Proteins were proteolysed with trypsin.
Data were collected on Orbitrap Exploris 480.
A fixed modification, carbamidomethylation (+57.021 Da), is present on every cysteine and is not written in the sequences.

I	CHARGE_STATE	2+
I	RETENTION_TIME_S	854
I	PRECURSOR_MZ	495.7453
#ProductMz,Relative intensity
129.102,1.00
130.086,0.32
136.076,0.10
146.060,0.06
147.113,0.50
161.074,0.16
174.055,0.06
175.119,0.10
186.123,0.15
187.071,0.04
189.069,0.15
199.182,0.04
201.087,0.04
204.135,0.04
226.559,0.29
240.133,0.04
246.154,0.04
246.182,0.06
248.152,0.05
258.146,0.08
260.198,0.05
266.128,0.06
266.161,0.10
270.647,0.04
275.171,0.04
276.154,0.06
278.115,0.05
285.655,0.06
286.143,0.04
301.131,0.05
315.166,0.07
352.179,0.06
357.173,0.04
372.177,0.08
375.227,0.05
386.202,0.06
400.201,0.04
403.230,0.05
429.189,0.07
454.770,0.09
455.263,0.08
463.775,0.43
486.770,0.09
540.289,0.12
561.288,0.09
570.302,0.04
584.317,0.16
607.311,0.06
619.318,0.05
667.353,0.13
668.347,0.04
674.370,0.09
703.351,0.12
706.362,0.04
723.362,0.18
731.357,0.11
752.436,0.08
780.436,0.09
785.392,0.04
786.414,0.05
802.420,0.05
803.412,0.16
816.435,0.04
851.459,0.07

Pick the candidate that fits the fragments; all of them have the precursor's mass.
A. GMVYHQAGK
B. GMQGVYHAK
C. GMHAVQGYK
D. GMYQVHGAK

A, that is, GMVYHQAGK.

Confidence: firm, 99%
Fragment annotation: 129.102 -> y1-H2O, 130.086 -> y1-NH3, 136.076 -> immonium Y, 147.113 -> y1, 161.074 -> a2, 186.123 -> y2-H2O, 189.069 -> b2, 204.135 -> y2, 258.146 -> y3-NH3, 270.647 -> y5^2, 275.171 -> y3, 352.179 -> y6^2, 386.202 -> y4-NH3, 400.201 -> VYH internal, 403.230 -> y4, 429.189 -> YHQ internal, 540.289 -> y5, 703.351 -> y6, 785.392 -> y7-NH3, 802.420 -> y7